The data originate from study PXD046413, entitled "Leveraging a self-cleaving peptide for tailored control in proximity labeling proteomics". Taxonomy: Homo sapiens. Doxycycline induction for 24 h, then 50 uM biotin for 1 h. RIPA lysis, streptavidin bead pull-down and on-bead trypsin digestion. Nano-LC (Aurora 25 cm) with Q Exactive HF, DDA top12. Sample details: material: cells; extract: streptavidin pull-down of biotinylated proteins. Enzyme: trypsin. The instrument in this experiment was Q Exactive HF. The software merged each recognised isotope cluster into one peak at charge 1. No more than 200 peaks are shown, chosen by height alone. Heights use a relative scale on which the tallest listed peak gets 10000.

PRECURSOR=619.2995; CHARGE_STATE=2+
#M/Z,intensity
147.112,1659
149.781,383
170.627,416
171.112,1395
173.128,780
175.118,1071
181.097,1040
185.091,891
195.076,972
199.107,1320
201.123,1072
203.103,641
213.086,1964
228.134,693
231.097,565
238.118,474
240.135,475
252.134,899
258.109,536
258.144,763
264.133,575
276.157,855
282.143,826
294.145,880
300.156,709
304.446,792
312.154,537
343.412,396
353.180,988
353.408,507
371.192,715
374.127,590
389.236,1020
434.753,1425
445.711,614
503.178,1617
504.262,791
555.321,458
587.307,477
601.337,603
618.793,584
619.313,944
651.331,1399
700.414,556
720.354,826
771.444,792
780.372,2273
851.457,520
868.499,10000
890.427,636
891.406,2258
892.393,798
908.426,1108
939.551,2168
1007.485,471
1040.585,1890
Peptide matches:
#1 ETVQEFDLEK 99%
Bond coverage: 8 of 9
Observed mass: 1236.584 Da
Matched peaks: 147.112 y1, 203.103 a2, 213.086 b2-H2O, 231.097 b2, 258.144 y2-H2O, 276.157 y2, 312.154 b3-H2O, 389.236 y3, 445.711 y7-H2O^2, 504.262 y4, 651.331 y5, 780.372 y6, 890.427 y7-H2O, 891.406 y7-NH3, 908.426 y7, 1007.485 y8